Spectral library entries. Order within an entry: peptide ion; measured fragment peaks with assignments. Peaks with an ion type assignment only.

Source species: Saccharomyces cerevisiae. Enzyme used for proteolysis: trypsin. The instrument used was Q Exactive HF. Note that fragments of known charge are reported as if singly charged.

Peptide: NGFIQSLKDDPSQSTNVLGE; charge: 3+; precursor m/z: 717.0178
m/z = 319.140, height = 100, id = b3
m/z = 205.082, height = 90, id = y2
m/z = 148.060, height = 58, id = y1
m/z = 1118.542, height = 37, id = b10
m/z = 187.072, height = 33, id = y2-18
m/z = 172.071, height = 19, id = b2
m/z = 313.151, height = 18, id = int PSQ
m/z = 216.098, height = 16, id = int QS
m/z = 318.166, height = 16, id = y3
m/z = 432.225, height = 14, id = b4
m/z = 242.150, height = 12, id = int IQ
m/z = 1302.628, height = 11, id = b12
m/z = 1101.525, height = 11, id = b10-17
m/z = 1430.685, height = 9, id = b13
m/z = 291.146, height = 9, id = a3
m/z = 295.141, height = 8, id = int PSQ-18
m/z = 302.113, height = 8, id = b3-17
m/z = 743.366, height = 8, id = b7-17
m/z = 402.200, height = 8, id = int STNV
m/z = 359.158, height = 7, id = int KDD
m/z = 171.113, height = 7, id = int LG
m/z = 185.093, height = 6, id = int PS
m/z = 198.088, height = 6, id = int QS-18
m/z = 303.129, height = 6, id = int SQS
m/z = 329.181, height = 6, id = int IQS
m/z = 760.389, height = 5, id = b7
Match probability: 99%